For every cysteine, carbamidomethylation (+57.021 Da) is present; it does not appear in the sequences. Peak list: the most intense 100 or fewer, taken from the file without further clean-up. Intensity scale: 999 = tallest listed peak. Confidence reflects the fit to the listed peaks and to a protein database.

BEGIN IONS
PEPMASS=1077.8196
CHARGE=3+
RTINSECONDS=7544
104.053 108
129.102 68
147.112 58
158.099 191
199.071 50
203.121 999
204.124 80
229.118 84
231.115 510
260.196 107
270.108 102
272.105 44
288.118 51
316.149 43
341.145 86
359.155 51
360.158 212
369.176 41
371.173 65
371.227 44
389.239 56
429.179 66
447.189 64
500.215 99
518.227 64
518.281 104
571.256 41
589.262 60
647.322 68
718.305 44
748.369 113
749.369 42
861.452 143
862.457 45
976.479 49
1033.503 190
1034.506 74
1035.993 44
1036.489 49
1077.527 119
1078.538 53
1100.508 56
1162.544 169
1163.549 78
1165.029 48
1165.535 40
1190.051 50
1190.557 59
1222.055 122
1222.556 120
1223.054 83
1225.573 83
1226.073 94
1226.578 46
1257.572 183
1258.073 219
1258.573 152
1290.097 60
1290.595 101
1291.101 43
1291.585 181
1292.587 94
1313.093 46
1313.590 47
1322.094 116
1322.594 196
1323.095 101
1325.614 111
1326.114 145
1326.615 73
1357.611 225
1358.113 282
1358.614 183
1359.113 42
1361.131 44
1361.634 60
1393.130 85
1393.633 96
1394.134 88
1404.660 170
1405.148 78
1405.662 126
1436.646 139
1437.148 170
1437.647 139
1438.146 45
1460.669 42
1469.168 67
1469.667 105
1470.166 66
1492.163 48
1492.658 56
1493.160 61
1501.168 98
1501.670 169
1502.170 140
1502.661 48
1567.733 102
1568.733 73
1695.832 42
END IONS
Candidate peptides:
- MVESAAEANEELM(ox)DKYLEEGDLSE(me)EEIK: 60%
- anything else: 40%
Measured neutral mass: 3230.437 Da
Interpreted peaks: 104.053 [Imm-M], 129.102 [y1-H2O], 147.112 [y1], 203.121 [a2], 204.124 [a2 M+1], 229.118 [internal-VE], 231.115 [b2], 260.196 [y2], 270.108 [internal-ESA-H2O], 288.118 [internal-ESA], 316.149 [internal-VES], 359.155 [internal-ESAA], 360.158 [b3], 371.227 [y3-H2O], 389.239 [y3], 429.179 [b4-H2O], 447.189 [b4], 500.215 [b5-H2O], 518.227 [b5], 518.281 [y4], 571.256 [b6-H2O], 589.262 [b6], 718.305 [b7], 748.369 [y6], 749.369 [y6 M+1], 861.452 [y7], 862.457 [y7 M+1], 976.479 [y8], 1033.503 [y9], 1034.506 [y9 M+1], 1035.993 [y17++], 1036.489 [y17++ M+1], 1100.508 [y18++], 1162.544 [y10], 1163.549 [y10 M+1], 1165.029 [y19++], 1165.535 [y19++ M+1], 1190.051 [y20-CH4SO++], 1190.557 [y20-CH4SO++ M+1], 1222.055 [y20++], 1222.556 [y20++ M+1], 1223.054 [y20++ M+2], 1225.573 [y21-CH4SO++], 1226.073 [y21-CH4SO++ M+1], 1226.578 [y21-CH4SO++ M+2], 1257.572 [y21++], 1258.073 [y21++ M+1], 1258.573 [y21++ M+2], 1290.097 [y22-CH4SO++], 1290.595 [y22-CH4SO++ M+1], 1291.101 [y22-CH4SO++ M+2], 1291.585 [y11], 1292.587 [y11 M+1], 1313.093 [y22-H2O++], 1313.590 [y22-H2O++ M+1], 1322.094 [y22++], 1322.594 [y22++ M+1], 1323.095 [y22++ M+2], 1361.131 [y24-CH4SO++], 1361.634 [y24-CH4SO++ M+1], 1393.130 [y24++], 1393.633 [y24++ M+1], 1394.134 [y24++ M+2], 1404.660 [y12], 1405.662 [y12 M+1], 1436.646 [y25++], 1437.148 [y25++ M+1], 1437.647 [y25++ M+2], 1438.146 [y25++ M+3], 1469.168 [y26-CH4SO++], 1469.667 [y26-CH4SO++ M+1], 1470.166 [y26-CH4SO++ M+2], 1492.163 [y26-H2O++], 1492.658 [y26-H2O++ M+1], 1493.160 [y26-H2O++ M+2], 1501.168 [y26++], 1501.670 [y26++ M+1], 1502.170 [y26++ M+2], 1502.661 [y26++ M+3], 1567.733 [y13], 1568.733 [y13 M+1], 1695.832 [y14]

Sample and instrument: Recorded for this sample: organism: microbial mat metagenome (Epsilon- and Gammaproteobacteria); material: filamentous microbial biofilm; setting: shallow-water marine gas vent, about 3 m depth; extract: total protein, Laemmli buffer and urea, in-gel trypsin digest; method: label-free nanoLC-MS/MS, C18, Q Exactive HF, data-dependent acquisition. Digest: trypsin.